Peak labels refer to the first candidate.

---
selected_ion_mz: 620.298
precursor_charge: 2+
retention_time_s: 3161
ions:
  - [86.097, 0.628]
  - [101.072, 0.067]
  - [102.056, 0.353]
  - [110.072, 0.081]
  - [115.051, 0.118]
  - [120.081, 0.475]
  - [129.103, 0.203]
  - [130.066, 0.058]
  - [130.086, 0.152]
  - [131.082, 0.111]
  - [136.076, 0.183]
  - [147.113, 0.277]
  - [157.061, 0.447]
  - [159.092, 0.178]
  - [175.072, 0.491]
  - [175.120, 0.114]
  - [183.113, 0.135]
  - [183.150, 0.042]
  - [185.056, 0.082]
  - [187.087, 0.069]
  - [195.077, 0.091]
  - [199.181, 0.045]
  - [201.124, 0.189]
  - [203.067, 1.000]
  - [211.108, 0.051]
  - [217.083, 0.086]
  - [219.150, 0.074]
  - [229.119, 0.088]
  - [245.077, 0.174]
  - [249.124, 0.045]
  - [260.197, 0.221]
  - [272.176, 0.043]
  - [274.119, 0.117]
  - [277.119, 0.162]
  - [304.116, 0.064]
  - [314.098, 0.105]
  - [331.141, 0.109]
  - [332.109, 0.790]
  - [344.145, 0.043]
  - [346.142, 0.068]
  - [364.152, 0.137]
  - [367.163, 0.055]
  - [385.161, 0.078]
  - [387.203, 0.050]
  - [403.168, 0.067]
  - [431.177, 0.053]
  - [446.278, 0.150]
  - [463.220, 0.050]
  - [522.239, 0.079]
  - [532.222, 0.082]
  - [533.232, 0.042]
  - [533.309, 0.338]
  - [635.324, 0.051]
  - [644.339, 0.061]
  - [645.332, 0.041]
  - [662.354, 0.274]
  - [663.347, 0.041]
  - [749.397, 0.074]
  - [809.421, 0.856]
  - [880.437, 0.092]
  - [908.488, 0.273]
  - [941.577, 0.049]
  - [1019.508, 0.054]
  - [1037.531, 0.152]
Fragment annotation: y1 147.113, y2 260.197, y3 446.278, y4 533.309, y5 662.354, y6 809.421, y7 908.488, y8 1037.531, b2 203.067, b3 332.109, b4 431.177, y1-H2O 129.103, y1-NH3 130.086, y5-H2O 644.339, b2-H2O 185.056, b3-H2O 314.098, a2 175.072, a3 304.116, internal EV-CO 201.124, internal EV-H2O 211.108, internal ES 217.083, internal EV 229.119, internal DE 245.077, internal FE-CO 249.124, internal SW 274.119, internal FE 277.119, internal DEV 344.145, internal FES-H2O 346.142, internal FES 364.152, internal SWL 387.203, internal VFES 463.220, L/I immonium 86.097, E immonium 102.056, F immonium 120.081, W immonium 159.092
Best hit: SDEVFESWLK (confidence 0.99)
Modifications: none
Intensity explained: 77%
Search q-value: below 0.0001
Observed mass: 1238.581 Da

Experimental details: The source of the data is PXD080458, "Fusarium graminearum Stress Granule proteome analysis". Biological source: Fusarium graminearum. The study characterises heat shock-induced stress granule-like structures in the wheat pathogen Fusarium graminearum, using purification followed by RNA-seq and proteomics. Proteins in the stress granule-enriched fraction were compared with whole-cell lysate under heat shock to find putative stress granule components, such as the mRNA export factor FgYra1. Sample details: extract: stress granule-enriched fraction. enzyme=trypsin. Acquisition was done on Q Exactive.